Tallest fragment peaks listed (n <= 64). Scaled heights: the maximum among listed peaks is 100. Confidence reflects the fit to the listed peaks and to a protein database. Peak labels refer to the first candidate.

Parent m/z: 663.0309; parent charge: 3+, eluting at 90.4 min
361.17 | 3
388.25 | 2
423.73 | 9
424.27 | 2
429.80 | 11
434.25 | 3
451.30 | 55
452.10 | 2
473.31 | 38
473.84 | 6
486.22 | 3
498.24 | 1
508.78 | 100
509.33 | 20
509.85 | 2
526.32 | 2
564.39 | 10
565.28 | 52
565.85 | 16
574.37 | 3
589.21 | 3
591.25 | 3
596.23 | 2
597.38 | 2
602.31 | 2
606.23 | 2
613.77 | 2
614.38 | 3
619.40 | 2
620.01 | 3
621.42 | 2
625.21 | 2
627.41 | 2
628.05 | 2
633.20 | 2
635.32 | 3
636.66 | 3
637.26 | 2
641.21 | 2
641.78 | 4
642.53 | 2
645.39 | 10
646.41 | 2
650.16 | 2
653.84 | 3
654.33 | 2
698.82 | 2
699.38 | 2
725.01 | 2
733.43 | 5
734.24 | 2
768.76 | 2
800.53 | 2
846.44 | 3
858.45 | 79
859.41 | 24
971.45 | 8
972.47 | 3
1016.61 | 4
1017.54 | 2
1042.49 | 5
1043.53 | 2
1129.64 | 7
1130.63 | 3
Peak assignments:
ion	m/z
y2 +WR	361.17
y4 +DD	591.25
y7 +PVA	858.45
y7++	429.80
y8 +L	971.45
y9 +A	1042.49
b4	733.43
b5 +I	846.44
b5++	423.73
b6++ +V	473.31
b7 +A	1016.61
b7++	508.78
b8 +L	1129.64
b8++	565.28
b10-H2O++	654.33
b4 isotope	734.24
y7 isotope	859.41
y8 isotope	972.47
b7 isotope	1017.54
y9 isotope	1043.53
b8 isotope	1130.63
Shortlist:
* (tmtpro)-TPTEIVALPVADDWR: confident
Explained intensity: 65%
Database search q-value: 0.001
From protein: Uncharacterized protein (KY5_4892c, A0A291QDM4)
Neutral mass: 1986.071 Da
Stretches of unproven order: T1-E4, P9-A11, W14-R15

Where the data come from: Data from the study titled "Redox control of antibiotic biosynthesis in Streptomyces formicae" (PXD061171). Source species: Streptomyces formicae. Conditions of this sample: material: whole-cell biomass; medium: SFM agar; time: 5 days growth. Proteins were cut into peptides with trypsin. Instrument and fragmentation method: Orbitrap Eclipse, CID. Fragment m/z values are accurate only to about 0.5.